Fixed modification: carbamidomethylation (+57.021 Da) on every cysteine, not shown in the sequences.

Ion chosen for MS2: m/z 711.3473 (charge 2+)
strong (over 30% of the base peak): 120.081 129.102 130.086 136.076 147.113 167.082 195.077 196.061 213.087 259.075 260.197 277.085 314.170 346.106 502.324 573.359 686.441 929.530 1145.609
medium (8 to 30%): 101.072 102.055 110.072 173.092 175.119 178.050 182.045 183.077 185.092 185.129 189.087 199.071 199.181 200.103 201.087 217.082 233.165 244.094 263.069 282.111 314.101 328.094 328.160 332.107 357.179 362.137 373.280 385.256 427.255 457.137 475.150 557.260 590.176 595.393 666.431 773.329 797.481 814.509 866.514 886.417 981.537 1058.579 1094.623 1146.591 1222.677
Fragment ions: y1 +K = 147.113; y2 +I = 260.197; y3 +I = 373.280; y4 +E = 502.324; y5 +A = 573.359; y6 +L = 686.441; y7 +Q = 814.509; y8 +D = 929.530; y9 +E = 1058.579; y10 +S = 1145.609; b2 +EM[Oxidation] = 277.085; y1-H2O = 129.102; y1-NH3 = 130.086; y7-NH3 = 797.481; b2-CH4SO = 213.087; b2-H2O = 259.075; b3-H2O = 346.106; b4-H2O = 475.150; b5-H2O = 590.176; a1 = 102.055; internal AE-CO = 173.092; internal AE-H2O = 183.077; internal LA = 185.129; internal SE-CO = 189.087; internal SE-H2O = 199.071; internal AE = 201.087; internal SE = 217.082; internal DQ = 244.094; internal SED-H2O = 314.101; internal LAE = 314.170; internal SED = 332.107; internal DQL = 357.179; internal LAEI = 427.255; Q immonium = 101.072
Assignment: EM[Oxidation]SEDQLAEIIK - 0.99
Mods: oxidation on M2 | Formula: C59H100N14O24S | Theoretical neutral mass: 1420.6756 Da | Precursor error: +3.2 ppm | Share of listed intensity explained: 60% | Bond coverage: 10 of 11 | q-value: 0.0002 | Species: Caenorhabditis elegans | Neutral mass: 1420.680 Da | Residues the ladder does not order: E1-M2

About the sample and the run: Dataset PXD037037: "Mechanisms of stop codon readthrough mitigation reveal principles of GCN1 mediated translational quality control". Species in the dataset: Caenorhabditis elegans and Homo sapiens. Protease: trypsin. Mass spectrometer: Q Exactive HF. Fragmentation method: HCD.